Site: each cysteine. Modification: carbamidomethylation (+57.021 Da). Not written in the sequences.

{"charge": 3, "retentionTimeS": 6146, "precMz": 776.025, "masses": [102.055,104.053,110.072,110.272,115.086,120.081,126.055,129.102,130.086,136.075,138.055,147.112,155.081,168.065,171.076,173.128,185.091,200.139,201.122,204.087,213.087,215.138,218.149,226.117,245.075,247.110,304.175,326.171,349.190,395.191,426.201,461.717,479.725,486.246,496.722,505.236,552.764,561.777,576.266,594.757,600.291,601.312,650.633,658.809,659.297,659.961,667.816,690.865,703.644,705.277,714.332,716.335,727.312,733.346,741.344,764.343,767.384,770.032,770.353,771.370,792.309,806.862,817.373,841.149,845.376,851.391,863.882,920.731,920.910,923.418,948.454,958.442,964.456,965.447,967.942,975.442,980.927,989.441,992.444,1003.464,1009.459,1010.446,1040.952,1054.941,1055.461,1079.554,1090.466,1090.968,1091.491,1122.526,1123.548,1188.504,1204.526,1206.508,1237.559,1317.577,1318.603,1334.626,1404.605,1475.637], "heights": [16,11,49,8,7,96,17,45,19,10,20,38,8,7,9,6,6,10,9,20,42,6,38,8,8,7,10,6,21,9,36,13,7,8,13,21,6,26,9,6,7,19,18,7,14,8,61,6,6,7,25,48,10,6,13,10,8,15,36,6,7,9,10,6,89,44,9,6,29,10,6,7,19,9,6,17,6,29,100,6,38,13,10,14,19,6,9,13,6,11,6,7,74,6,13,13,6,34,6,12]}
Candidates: {"RFPAEDEFPDLSAHNNHMAK": 0.99}
Molecular formula: C101H148N30O32S | Calculated monoisotopic mass: 2325.0597 Da | Matched intensity: 74% | Backbone bonds with an ion: 17 of 19 | Protein: Creatine kinase B-type (CKB, P12277) | Residues: 13-32 | Observed mass: 2325.053 Da | Termini: one end was not made by the enzyme
Annotation:
102.055 imm(E)
104.053 imm(M)
110.072 imm(H)
120.081 imm(F)
129.102 y1-H2O
130.086 y1-NH3
147.112 y1
185.091 PD-CO internal
200.139 y2-H2O
201.122 b3++
213.087 PD internal
218.149 y2
245.075 ED internal
304.175 b2
326.171 PDL internal
349.190 y3
426.201 y7++
461.717 y8++
486.246 y4
496.722 b8++
505.236 y9++
552.764 y10-H2O++
561.777 y10++
600.291 y5
601.312 b5
658.809 y12-H2O++
659.297 b11++
667.816 y12++
714.332 y6
716.335 b6
741.344 y13++
770.032 prec-H2O+++
770.353 prec-NH3+++
806.862 b14++
845.376 b7
851.391 y7
863.882 b15++
920.910 b16++
980.927 b17-NH3++
989.441 b17++
992.444 b8
1009.459 y9
1090.466 b19++
1090.968 b19++ iso1
1122.526 y10
1204.526 b10
1237.559 y11
1317.577 y12-NH3
1334.626 y12

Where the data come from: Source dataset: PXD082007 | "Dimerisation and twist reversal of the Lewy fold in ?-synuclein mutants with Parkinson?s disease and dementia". The sample derives from Homo sapiens. Sample details: material: brain; extract: sarkosyl-insoluble fraction; method: label-free LC-MS/MS, Q Exactive Plus. enzyme=trypsin. The data were collected using HCD fragmentation.